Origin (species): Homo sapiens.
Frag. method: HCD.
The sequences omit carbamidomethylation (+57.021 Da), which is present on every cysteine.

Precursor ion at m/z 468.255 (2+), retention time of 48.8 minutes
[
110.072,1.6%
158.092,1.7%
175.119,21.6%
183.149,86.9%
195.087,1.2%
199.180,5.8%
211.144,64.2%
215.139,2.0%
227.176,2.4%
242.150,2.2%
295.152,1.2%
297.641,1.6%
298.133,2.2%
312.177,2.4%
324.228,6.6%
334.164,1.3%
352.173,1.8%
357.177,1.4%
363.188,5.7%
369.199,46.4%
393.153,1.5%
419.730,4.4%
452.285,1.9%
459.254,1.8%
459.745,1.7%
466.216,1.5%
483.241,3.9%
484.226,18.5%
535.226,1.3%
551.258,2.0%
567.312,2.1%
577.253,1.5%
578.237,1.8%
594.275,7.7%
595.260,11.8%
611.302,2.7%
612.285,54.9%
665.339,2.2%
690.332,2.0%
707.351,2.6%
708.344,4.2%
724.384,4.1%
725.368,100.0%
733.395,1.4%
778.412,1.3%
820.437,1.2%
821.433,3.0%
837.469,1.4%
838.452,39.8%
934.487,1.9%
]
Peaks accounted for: y6 = 725.368 | a2 = 183.149 | b2 = 211.144 | y5 = 612.285 | y3 = 369.199 | y7 = 838.452 | y1 = 175.119 | y4 = 484.226 | y5-NH3 = 595.260 | b3 = 324.228 | int. LI-CO = 199.180 | y6 2+ = 363.188 | y7 2+ = 419.730 | y6-NH3 = 708.344 | y7-NH3 = 821.433 | y2 = 312.177 | int. LI = 227.176 | int. IQ = 242.150 | y5-NH3 2+ = 298.133 | b5 = 567.312 | b4 = 452.285 | prec-H2O 2+ = 459.254 | y3-NH3 = 352.173 | prec-NH3 2+ = 459.745 | y1-NH3 = 158.092 | imm. H = 110.072 | y4-H2O = 466.216 | int. IQN(deam) = 357.177 | y2-NH3 = 295.152 | int. GH = 195.087
Proposed peptide: PLIQN(deam)GHR, high
PTMs: deamidation on N5; Explained intensity: 92%; Protein match: G-patch domain and KOW motifs-containing protein (GPKOW, Q92917); Position in protein: 72-79; Protein's organism: Homo sapiens; Observed mass: 934.495 Da; Stretches of unproven order: none